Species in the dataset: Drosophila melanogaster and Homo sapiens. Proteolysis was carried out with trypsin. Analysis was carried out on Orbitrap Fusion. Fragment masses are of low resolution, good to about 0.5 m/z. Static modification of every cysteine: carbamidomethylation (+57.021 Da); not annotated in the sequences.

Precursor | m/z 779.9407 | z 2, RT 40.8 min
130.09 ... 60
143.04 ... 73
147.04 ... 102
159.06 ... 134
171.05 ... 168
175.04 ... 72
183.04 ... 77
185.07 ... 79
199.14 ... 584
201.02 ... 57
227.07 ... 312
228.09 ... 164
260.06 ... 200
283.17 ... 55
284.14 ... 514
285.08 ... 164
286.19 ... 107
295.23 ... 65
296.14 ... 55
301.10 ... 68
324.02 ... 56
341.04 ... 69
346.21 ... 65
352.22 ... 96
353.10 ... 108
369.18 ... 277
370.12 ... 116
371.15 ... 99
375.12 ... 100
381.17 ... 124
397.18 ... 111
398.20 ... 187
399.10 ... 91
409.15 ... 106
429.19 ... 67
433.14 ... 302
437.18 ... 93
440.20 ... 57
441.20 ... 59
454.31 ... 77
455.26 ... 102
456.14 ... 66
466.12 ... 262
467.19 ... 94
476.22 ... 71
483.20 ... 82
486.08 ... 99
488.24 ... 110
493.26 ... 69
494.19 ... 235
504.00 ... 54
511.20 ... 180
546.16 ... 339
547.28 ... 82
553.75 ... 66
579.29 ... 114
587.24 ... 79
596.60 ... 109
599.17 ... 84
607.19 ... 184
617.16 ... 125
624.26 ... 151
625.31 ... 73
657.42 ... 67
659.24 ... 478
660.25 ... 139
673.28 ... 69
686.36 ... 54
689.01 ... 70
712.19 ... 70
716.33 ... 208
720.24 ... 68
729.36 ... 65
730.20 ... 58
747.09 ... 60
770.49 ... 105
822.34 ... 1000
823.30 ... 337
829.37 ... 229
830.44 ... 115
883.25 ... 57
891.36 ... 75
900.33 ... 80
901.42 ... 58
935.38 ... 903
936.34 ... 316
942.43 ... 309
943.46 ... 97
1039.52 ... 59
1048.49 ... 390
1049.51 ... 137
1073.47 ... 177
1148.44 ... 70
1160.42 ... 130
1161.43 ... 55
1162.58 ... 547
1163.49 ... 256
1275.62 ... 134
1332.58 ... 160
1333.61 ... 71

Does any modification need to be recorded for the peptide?
No, none.

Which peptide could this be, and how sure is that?
LGLDSMLLEVIDLK (0.99)

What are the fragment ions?
y1 at 147.04, y2 at 260.06, y3 at 375.12, y4 at 488.24, y5 at 587.24, y6 at 716.33, y7 at 829.37, y8 at 942.43, y9 at 1073.47, y10 at 1160.42, y11 at 1275.62, b2 at 171.05, b3 at 284.14, b4 at 399.10, b5 at 486.08, b6 at 617.16, b4-H2O at 381.17, b6-H2O at 599.17, b7-H2O at 712.19, a2 at 143.04, y7 13C at 830.44, y8 13C at 943.46, y10 13C at 1161.43

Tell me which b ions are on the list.
b2, b3, b4, b5 and b6.

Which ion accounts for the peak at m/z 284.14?
The signal at m/z 284.14 is annotated b3: the first 3 residues (LGL), charge 1+.

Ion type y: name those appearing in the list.
y1, y2, y3, y4, y5, y6, y7, y8, y9, y10 and y11.